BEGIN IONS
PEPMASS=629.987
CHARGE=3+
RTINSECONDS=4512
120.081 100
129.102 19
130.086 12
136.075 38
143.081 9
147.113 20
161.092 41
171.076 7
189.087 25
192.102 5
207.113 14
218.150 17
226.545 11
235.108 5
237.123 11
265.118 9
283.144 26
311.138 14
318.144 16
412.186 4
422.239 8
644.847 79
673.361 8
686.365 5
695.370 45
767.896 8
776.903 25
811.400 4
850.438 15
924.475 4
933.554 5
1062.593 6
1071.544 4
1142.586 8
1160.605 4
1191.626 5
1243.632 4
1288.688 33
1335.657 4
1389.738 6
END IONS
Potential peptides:
#1 TSFYTPEELREIGFAK, probability 99%
PTMs: none | Theoretical neutral mass: 1886.9414 Da | Matched intensity: 90% | Bonds covered: 10 of 15 | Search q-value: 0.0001 | Source protein: Chloramphenicol acetyltransferase (Ferpe_1105, H9UCG6) | Residues: 5-20 | Taxon: Fervidobacterium pennivorans | Neutral mass: 1886.939 Da
Fragment matches:
y(1)+	147.113
y(2)+	218.150
y(4)+	422.239
y(8)+	933.554
y(9)+	1062.593
y(10)+	1191.626
y(11)+	1288.688
y(11)++	644.847
y(12)+	1389.738
y(12)++	695.370
y(13)++	776.903
y(14)++	850.438
b(2)+	189.087
y(1)-H2O+	129.102
y(1)-NH3+	130.086
y(12)-H2O++	686.365
y(13)-H2O++	767.896
b(2)-H2O+	171.076
b(3)-H2O+	318.144
a(2)+	161.092
internal SF-CO	207.113
internal SF	235.108
internal YT-CO	237.123
internal YT	265.118
internal FY-CO	283.144
internal FY	311.138
internal FYT	412.186
F immonium	120.081
Y immonium	136.075

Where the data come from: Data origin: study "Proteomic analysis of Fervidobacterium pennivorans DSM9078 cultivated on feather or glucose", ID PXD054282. The biological source of the sample is Fervidobacterium pennivorans DSM 9078. Sample conditions: strain: DSM 9078; genome: CP003260. Peptides were generated by digestion with trypsin. Tandem mass spectra were obtained on Orbitrap Exploris 480.